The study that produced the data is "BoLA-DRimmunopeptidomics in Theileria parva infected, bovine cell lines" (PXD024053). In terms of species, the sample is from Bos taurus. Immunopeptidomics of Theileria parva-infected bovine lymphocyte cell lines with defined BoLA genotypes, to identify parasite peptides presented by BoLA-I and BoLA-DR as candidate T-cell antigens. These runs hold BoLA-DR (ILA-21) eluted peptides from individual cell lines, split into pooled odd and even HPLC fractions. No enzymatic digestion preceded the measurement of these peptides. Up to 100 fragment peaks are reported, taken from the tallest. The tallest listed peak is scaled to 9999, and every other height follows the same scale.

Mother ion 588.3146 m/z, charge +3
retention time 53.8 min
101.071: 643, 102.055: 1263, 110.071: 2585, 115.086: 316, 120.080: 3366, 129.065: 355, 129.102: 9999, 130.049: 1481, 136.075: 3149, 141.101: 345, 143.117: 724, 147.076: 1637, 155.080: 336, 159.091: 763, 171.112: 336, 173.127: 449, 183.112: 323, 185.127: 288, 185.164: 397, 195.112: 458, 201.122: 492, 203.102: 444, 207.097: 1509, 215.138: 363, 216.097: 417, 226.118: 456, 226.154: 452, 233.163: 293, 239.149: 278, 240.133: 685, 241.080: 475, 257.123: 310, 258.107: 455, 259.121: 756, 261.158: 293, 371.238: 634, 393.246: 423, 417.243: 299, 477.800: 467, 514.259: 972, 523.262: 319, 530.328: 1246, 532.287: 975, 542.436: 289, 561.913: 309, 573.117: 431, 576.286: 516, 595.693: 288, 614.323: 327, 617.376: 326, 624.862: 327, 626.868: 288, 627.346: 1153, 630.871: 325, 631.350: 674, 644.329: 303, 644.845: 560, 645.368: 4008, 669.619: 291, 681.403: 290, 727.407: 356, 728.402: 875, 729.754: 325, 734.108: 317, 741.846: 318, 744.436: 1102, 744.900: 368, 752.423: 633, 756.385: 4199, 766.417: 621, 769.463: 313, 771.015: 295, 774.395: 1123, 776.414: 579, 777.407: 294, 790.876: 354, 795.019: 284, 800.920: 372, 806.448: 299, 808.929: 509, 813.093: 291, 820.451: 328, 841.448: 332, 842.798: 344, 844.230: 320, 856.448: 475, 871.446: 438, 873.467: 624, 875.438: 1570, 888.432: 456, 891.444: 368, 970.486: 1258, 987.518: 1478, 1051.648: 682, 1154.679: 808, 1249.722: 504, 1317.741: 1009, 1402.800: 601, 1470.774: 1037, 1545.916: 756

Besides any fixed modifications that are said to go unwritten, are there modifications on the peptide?
The answer is no.

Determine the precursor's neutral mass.
Mass (neutral) 1761.922 Da, computed as (m/z − 1.00728) × 3.

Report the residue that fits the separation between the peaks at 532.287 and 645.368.
A gap of 113.081 fits leucine or isoleucine (L/I), residue mass 113.084.

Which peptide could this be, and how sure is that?
KQAFGIMNELRLSQQ
ID confidence: secure
Runners-up: n/a

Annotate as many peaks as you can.
immonium Q 101.071, immonium E 102.055, b(2)-H2O^2+ 120.080, y(1)-H2O 129.065, y(1)-NH3 130.049, y(1) 147.076, b(2)-H2O 239.149, b(2)-NH3 240.133, y(2)-H2O 257.123, y(2)-NH3 258.107, b(5) 532.287, y(5)-NH3 614.323, a(6) 617.376, y(5) 631.350, b(11)^2+ 644.845, b(6) 645.368, y(6)-NH3 727.407, y(6) 744.436, b(13)^2+ 744.900, b(7) 776.414, b(14)^2+ 808.929, y(7)-NH3 856.448, y(7) 873.467, y(8)-NH3 970.486, y(8) 987.518, b(13)-H2O 1470.774

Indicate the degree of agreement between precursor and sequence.
The calculated m/z is 588.3138, so the error is +1.3 ppm.

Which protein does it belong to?
Kelch-like ECH-associated protein 1 (KEAP1, A7MBG4), residues 61 to 75.

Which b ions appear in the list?
b5, b6, b7, b11, b13 and b14.